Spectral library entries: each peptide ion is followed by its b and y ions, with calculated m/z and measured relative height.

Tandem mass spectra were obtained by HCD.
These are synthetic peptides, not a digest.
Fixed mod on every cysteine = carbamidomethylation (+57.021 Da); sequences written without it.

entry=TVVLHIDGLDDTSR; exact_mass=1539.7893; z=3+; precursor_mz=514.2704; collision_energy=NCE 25
|mz|Rel. Int.|Ion|
|:-:|:-:|:-:|
|175.119|1|y1|
|201.123|20|b2|
|262.151|1|y2|
|275.671|1|b5^2|
|297.130|1|y5^2|
|300.192|1|b3|
|332.213|1|b6^2|
|353.672|1|y6^2|
|363.199|4|y3|
|418.237|1|b8^2|
|474.779|1|b9^2|
|478.226|5|y4|
|496.238|1|y9^2|
|550.335|1|b5|
|564.768|23|y10^2|
|593.253|12|y5|
|621.310|12|y11^2|
|670.844|100|y12^2|
|706.337|1|y6|
|720.378|7|y13^2|
|763.358|5|y7|
|778.446|1|b7|
|835.467|4|b8|
|878.385|10|y8|
|948.551|1|b9|
|991.469|8|y9|
|1128.528|2|y10|
END

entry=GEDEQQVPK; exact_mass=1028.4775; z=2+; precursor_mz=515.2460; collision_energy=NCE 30
|mz|Rel. Int.|Ion|
|:-:|:-:|:-:|
|147.113|23|y1|
|187.071|45|b2|
|244.166|100|y2|
|302.098|15|b3|
|343.234|16|y3|
|471.293|7|y4|
|599.351|15|y5|
|728.394|14|y6|
|786.326|8|b7|
|843.421|65|y7|
END

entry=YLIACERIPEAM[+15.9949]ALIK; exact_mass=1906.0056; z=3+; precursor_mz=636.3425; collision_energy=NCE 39
|mz|Rel. Int.|Ion|
|:-:|:-:|:-:|
|147.113|93|y1|
|187.144|5|y3^2|
|260.197|55|y2|
|277.155|100|b2|
|373.281|14|y3|
|390.239|8|b3|
|444.318|10|y4|
|662.391|7|y6|
|723.876|6|y12^2|
|759.394|20|y13^2|
|815.936|16|y14^2|
|888.486|16|y8|
|906.450|9|b7|
END

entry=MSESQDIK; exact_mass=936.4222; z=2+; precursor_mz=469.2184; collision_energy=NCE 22
|mz|Rel. Int.|Ion|
|:-:|:-:|:-:|
|147.113|7|y1|
|219.080|29|b2|
|260.197|20|y2|
|348.122|3|b3|
|360.182|1|y6^2|
|375.224|3|y3|
|403.698|4|y7^2|
|435.154|1|b4|
|503.282|3|y4|
|563.213|1|b5|
|590.314|23|y5|
|678.240|10|b6|
|719.357|54|y6|
|791.324|2|b7|
|806.389|100|y7|
END

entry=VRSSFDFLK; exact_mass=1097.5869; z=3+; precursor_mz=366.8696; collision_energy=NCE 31
|mz|Rel. Int.|Ion|
|:-:|:-:|:-:|
|147.113|68|y1|
|204.136|6|y3^2|
|256.177|14|b2|
|260.197|54|y2|
|343.209|7|b3|
|407.265|32|y3|
|430.241|100|b4|
|500.267|8|y8^2|
|522.292|51|y4|
|577.309|17|b5|
|669.361|6|y5|
|692.336|18|b6|
END

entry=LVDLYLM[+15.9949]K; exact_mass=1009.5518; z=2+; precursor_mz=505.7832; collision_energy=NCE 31
|mz|Rel. Int.|Ion|
|:-:|:-:|:-:|
|147.113|36|y1|
|213.160|32|b2|
|294.148|27|y2|
|328.187|17|b3|
|407.232|18|y3|
|570.296|27|y4|
|683.380|20|y5|
|717.418|12|b6|
|798.407|100|y6|
|897.475|23|y7|
END

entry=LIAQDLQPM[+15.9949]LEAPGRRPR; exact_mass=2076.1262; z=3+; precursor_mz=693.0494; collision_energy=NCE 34
|mz|Rel. Int.|Ion|
|:-:|:-:|:-:|
|175.119|22|y1|
|227.175|100|b2|
|272.172|23|y2|
|298.213|18|b3|
|369.728|5|y6^2|
|405.246|35|y7^2|
|428.273|7|y3|
|469.768|8|y8^2|
|526.310|10|y9^2|
|541.298|9|b5|
|599.827|4|y10^2|
|648.354|100|y11^2|
|712.383|43|y12^2|
|738.448|5|y6|
|768.925|66|y13^2|
|809.485|12|y7|
|826.438|60|y14^2|
|890.468|29|y15^2|
|925.986|99|y16^2|
|982.528|9|y17^2|
END

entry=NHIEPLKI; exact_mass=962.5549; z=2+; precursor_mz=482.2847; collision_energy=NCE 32
|mz|Rel. Int.|Ion|
|:-:|:-:|:-:|
|132.102|9|y1|
|247.622|2|b4^2|
|252.109|100|b2|
|260.197|43|y2|
|296.148|2|b5^2|
|365.193|59|b3|
|373.281|3|y3|
|416.737|2|b7^2|
|425.263|10|y7^2|
|470.334|23|y4|
|494.236|78|b4|
|591.289|20|b5|
|599.376|9|y5|
|704.373|40|b6|
|712.460|13|y6|
|832.468|2|b7|
END

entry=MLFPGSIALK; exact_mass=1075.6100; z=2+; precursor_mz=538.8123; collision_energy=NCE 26
|mz|Rel. Int.|Ion|
|:-:|:-:|:-:|
|147.113|6|y1|
|245.132|50|b2|
|331.234|3|y3|
|343.216|18|y7^2|
|392.200|14|b3|
|416.750|32|y8^2|
|588.372|4|y6|
|685.424|100|y7|
|832.493|56|y8|
|945.577|6|y9|
END

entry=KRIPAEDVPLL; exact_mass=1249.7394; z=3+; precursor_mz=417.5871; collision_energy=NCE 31
|mz|Rel. Int.|Ion|
|:-:|:-:|:-:|
|132.102|68|y1|
|245.186|5|y2|
|283.692|2|b5^2|
|285.203|1|b2|
|342.239|1|y3|
|348.214|9|b6^2|
|398.287|3|b3|
|405.727|100|b7^2|
|455.261|70|b8^2|
|495.340|4|b4|
|503.788|12|b9^2|
|566.377|6|b5|
|695.420|14|b6|
|810.447|82|b7|
|909.515|31|b8|
END

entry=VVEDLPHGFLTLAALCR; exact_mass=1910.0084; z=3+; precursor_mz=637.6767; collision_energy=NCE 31
|mz|Rel. Int.|Ion|
|:-:|:-:|:-:|
|175.119|14|y1|
|199.144|81|b2|
|224.620|1|y3^2|
|295.658|1|y5^2|
|328.187|5|b3|
|335.150|14|y2|
|352.200|2|y6^2|
|443.214|5|b4|
|448.234|28|y3|
|497.753|1|b9^2|
|519.271|54|y4|
|554.295|2|b10^2|
|556.298|2|b5|
|590.308|90|y5|
|604.819|2|b11^2|
|629.840|42|y11^2|
|653.350|3|b6|
|661.361|4|b12^2|
|678.366|90|y12^2|
|696.880|1|b13^2|
|703.392|36|y6|
|734.908|22|y13^2|
|790.409|1|b7|
|792.422|17|y14^2|
|804.440|47|y7|
|847.431|2|b8|
|856.943|100|y15^2|
|906.477|37|y16^2|
|917.524|26|y8|
|994.499|6|b9|
|1064.592|18|y9|
|1107.583|6|b10|
|1121.614|57|y10|
|1208.631|5|b11|
|1258.672|17|y11|
|1321.715|1|b12|
|1355.725|16|y12|
|1392.752|1|b13|
END